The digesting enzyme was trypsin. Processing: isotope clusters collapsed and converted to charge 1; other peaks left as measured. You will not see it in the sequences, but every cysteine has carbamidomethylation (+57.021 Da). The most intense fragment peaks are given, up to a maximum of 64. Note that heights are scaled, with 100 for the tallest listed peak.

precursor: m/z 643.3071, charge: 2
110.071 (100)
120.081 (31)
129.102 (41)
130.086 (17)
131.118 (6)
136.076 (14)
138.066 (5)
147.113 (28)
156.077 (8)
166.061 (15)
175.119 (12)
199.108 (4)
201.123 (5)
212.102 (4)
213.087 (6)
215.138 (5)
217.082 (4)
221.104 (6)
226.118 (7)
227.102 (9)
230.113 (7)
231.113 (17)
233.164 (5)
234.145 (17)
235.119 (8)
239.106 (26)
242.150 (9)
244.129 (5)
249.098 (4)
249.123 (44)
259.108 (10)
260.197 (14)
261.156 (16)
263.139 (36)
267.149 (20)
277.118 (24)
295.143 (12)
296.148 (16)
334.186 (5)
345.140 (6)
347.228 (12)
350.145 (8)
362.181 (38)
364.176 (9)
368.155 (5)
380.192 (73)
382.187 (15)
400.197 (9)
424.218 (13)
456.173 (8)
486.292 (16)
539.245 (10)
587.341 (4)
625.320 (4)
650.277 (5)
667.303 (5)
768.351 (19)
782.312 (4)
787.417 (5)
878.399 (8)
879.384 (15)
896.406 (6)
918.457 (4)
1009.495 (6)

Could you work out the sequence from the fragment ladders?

Precursor: m/z 643.3071; charge: 2+; neutral mass: 1284.600 Da.

y ions in order from the C-terminus, measured from water plus a proton (19.018):
y1 147.113: +128.095 = K
y2 261.156: +114.043 = N
y3 424.218: +163.062 = Y
y4 539.245: +115.027 = D
y5 667.303: +128.058 = Q
y6 768.351: +101.048 = T
y7 896.406: +128.055 = Q
y8 1009.495: +113.089 = L/I
Last y -> MH+ (whole peptide): 276.11 = tentatively E + F, order unknown

What the steps support is [276.11 Da]LQTQDYNK; they leave the rest open. Read L as L or I.

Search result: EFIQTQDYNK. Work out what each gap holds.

EF accounts for the 276.11 gap (calc. 276.111).
Its calculated mass is 1284.599 Da, and the precursor gives 1284.600.

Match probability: 99%
What each peak is:
- 249.123: a2
- 129.102: y1-H2O
- 120.081: imm F
- 147.113: y1
- 277.118: b2
- 768.351: y6
- 130.086: y1-NH3
- 261.156: y2
- 879.384: y7-NH3
- 136.076: imm Y
- 424.218: y3
- 539.245: y4
- 259.108: b2-H2O
- 878.399: y7-H2O
- 896.406: y7
- 1009.495: y8
- 345.140: internal-TQD
- 667.303: y5
- 650.277: y5-NH3
- 244.129: y2-NH3